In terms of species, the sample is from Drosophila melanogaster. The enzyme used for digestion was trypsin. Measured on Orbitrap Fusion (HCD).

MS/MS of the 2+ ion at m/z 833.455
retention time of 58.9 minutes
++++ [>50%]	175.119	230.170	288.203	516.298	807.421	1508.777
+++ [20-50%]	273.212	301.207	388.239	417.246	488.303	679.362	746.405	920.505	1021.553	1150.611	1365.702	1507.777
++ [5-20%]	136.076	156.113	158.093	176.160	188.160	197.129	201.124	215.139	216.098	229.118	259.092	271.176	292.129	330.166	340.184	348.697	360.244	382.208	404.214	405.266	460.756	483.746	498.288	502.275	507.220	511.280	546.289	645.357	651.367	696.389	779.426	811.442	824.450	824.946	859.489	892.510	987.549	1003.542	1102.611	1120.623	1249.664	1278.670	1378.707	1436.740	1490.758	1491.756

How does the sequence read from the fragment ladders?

The precursor ion at m/z 833.455 carries charge 2+, so its neutral mass is 1664.895 Da.

y series, read from the C-terminus, beginning at water plus a proton (19.018):
y1 175.119: +156.101 = R
y2 288.203: +113.084 = L/I
y3 417.246: +129.043 = E
y4 546.289: +129.043 = E
y5 645.357: +99.068 = V
y6 746.405: +101.048 = T
y7 859.489: +113.084 = L/I
y8 987.549: +128.060 = Q
y9 1150.611: +163.062 = Y
y10 1278.670: +128.059 = Q
y11 1365.702: +87.032 = S
The gap from the last y ion to the whole peptide (MH+) is 300.20, which corresponds to A with the terminal +229.16

b series read N-terminus first; origin at a proton (1.007):
b1 301.207: +300.200 = A with the terminal +229.16
b2 388.239: +87.032 = S
b3 516.298: +128.059 = Q
b4 679.362: +163.064 = Y
b5 807.421: +128.059 = Q
b6 920.505: +113.084 = L/I
b7 1021.553: +101.048 = T
b8 1120.623: +99.070 = V
b9 1249.664: +129.041 = E
b10 1378.707: +129.043 = E
What is left from the last b ion to MH+ less water: 269.19 = maybe L/I + R; order not shown

The peptide that matches is [+229.1629]-ASQYQITVEELR, with a calculated mass of 1664.894 Da. Telling L from I takes more than these masses.

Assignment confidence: very strong
Ions assigned: {"y1": 175.12, "y2": 288.20, "y3": 417.25, "y4": 546.29, "y5": 645.36, "y6": 746.41, "y7": 859.49, "y8": 987.55, "y9": 1150.61, "y10": 1278.67, "y11": 1365.70, "b1": 301.21, "b2": 388.24, "b3": 516.30, "b4": 679.36, "b5": 807.42, "b6": 920.51, "b7": 1021.55, "b8": 1120.62, "b9": 1249.66, "b10": 1378.71, "y1-NH3": 158.09, "y2-NH3": 271.18, "b3-H2O": 498.29, "b7-H2O": 1003.54, "b8-H2O": 1102.61, "a1": 273.21, "a2": 360.24, "a3": 488.30, "a4": 651.37, "a5": 779.43, "a6": 892.51, "parent-H2O++": 824.45, "parent-NH3++": 824.95, "internal-IT-H2O": 197.13, "internal-TV": 201.12, "internal-IT": 215.14, "internal-SQ": 216.10, "internal-VE": 229.12, "internal-EE": 259.09, "internal-QY": 292.13, "internal-TVE": 330.17, "internal-SQYQ": 507.22, "immonium Y": 136.08, "whole tag": 230.17}